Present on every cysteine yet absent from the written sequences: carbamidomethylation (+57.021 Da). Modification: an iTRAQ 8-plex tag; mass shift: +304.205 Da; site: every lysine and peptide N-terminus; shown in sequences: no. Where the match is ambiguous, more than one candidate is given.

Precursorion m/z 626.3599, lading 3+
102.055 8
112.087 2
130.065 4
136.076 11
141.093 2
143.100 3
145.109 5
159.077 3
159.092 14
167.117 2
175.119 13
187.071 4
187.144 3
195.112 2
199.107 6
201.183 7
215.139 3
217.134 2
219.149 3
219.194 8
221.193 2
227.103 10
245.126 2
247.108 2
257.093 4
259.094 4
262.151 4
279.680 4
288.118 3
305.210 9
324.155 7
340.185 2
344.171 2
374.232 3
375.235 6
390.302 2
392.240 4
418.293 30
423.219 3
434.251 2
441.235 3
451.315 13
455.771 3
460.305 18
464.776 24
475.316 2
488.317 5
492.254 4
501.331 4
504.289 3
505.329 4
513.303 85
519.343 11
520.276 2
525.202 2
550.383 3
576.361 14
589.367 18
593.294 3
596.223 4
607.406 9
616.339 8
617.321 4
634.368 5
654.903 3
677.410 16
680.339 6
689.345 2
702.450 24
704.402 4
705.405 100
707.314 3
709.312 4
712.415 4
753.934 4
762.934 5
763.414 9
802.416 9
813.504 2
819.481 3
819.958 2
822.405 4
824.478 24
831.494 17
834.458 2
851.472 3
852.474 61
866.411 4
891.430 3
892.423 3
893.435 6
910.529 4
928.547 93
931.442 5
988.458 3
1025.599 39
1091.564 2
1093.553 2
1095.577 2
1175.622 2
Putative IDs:
1. LTGEFPPELTLLSR: very high
Chemical formula: C79[13C]7H141N20[15N]O25
Monoisotopic mass: 1876.0613 Da
Matched intensity: 71%
Protein: Leucine-rich repeat-containing N-terminal plant-type domain-containing protein (PHATRDRAFT_45679, B7FYI1)
Location: 418-431
Residues whose order the peaks leave open: none
Marked peaks: 102.055 (imm(E)) | 112.087 (imm(R-17)) | 159.077 (internal-TG) | 167.117 (internal-PP-28) | 175.119 (y1) | 187.071 (internal-GE) | 187.144 (internal-LT-28) | 195.112 (internal-PP) | 199.107 (internal-PE-28) | 215.139 (internal-LT) | 227.103 (internal-PE) | 245.126 (y2-17) | 262.151 (y2) | 288.118 (internal-TGE) | 305.210 (cleaved tag) | 324.155 (internal-PPE) | 340.185 (internal-PEL) | 375.235 (y3) | 390.302 (a1) | 418.293 (b1) | 441.235 (internal-PELT) | 455.771 (y8-18^2+) | 464.776 (y8^2+) | 488.317 (y4) | 501.331 (b2-18) | 513.303 (y9^2+) | 519.343 (b2) | 576.361 (b3) | 589.367 (y5) | 677.410 (a4) | 702.450 (y6) | 705.405 (b4) | 824.478 (a5) | 831.494 (y7) | 834.458 (b5-18) | 852.474 (b5) | 910.529 (y8-18) | 928.547 (y8) | 1025.599 (y9) | 1175.622 (b8)

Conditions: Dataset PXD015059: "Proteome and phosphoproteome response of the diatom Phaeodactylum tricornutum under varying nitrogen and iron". The sample analysed here came from Phaeodactylum tricornutum. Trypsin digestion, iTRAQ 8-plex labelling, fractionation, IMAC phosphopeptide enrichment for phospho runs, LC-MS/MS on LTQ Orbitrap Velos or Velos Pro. The sample: material: cells. enzyme=trypsin. Acquired on LTQ Orbitrap Velos.